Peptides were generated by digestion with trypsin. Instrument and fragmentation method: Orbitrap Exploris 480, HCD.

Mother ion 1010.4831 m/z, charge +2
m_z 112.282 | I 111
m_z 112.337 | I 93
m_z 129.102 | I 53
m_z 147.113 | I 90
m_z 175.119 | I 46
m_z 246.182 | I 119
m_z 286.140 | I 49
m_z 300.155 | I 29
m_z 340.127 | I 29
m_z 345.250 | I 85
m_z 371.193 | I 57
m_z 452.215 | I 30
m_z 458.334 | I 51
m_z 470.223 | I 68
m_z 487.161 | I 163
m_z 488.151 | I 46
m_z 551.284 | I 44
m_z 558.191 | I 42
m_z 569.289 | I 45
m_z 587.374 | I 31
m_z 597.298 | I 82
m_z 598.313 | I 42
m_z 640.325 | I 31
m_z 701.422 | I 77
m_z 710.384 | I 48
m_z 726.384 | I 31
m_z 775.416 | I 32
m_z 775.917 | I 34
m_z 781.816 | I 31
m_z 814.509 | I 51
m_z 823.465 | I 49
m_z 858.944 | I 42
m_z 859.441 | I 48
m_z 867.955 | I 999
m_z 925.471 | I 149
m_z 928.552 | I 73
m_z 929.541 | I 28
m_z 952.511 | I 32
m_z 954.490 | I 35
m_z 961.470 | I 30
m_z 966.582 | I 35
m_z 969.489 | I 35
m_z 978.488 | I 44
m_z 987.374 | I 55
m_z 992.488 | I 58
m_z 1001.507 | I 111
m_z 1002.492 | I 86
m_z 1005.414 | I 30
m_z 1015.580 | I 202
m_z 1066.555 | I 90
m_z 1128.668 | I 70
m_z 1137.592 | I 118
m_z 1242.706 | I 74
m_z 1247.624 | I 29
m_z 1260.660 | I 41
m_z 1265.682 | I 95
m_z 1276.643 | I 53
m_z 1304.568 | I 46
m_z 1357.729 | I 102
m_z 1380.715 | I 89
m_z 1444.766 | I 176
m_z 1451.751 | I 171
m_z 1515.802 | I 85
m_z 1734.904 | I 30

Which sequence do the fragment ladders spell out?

The neutral mass is 2018.952 Da for the 2+ precursor at m/z 1010.4831.

The y ladder begins at 19.018 (water plus a proton) and is read from the C-terminus:
y1 147.113: +128.095 = K
y2 246.182: +99.069 = V
y3 345.250: +99.068 = V
y4 458.334: +113.084 = L/I
y5 587.374: +129.040 = E
y6 701.422: +114.048 = N
y7 814.509: +113.087 = L/I
y8 928.552: +114.043 = N
y9 1015.580: +87.028 = S
y10 1128.668: +113.088 = L/I
y11 1242.706: +114.038 = N
y12 1357.729: +115.023 = D
y13 1444.766: +87.037 = S
y14 1515.802: +71.036 = A
Final y -> MH+: 504.16 = a gap of unknown composition

That gives {504.16}ASDNLSNLNELVVK; these steps do not settle the rest. Each L may be isoleucine.

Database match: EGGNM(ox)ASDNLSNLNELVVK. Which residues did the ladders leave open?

- EGGNM(ox): calculated 504.164, observed 504.16
The whole peptide comes to 2018.958 Da, against 2018.952 measured.

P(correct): 99%
Assignments:
1015.580 → y9
1444.766 → y13
487.161 → b5-H2O
246.182 → y2
1357.729 → y12
147.113 → y1
1515.802 → y14
345.250 → y3
701.422 → y6
1242.706 → y11
928.552 → y8
1128.668 → y10
987.374 → b10-H2O
129.102 → y1-H2O
458.334 → y4
814.509 → y7
488.151 → b5-NH3
978.488 → precursor-CH4SO²⁺
558.191 → b6-H2O
587.374 → y5
340.127 → b4-H2O
Further peaks fit a co-eluting peptide: AVDPSVADKANELISTYAR, charge 2, m/z 1010.52; its peaks: y1 175.119, b3 286.140, b5 470.223, y5 597.298, y6 710.384, y7 823.465, y8 952.511, b10 954.490, y9 1066.555, y10 1137.592, y11 1265.682, y12 1380.715, y13 1451.751, y16 1734.904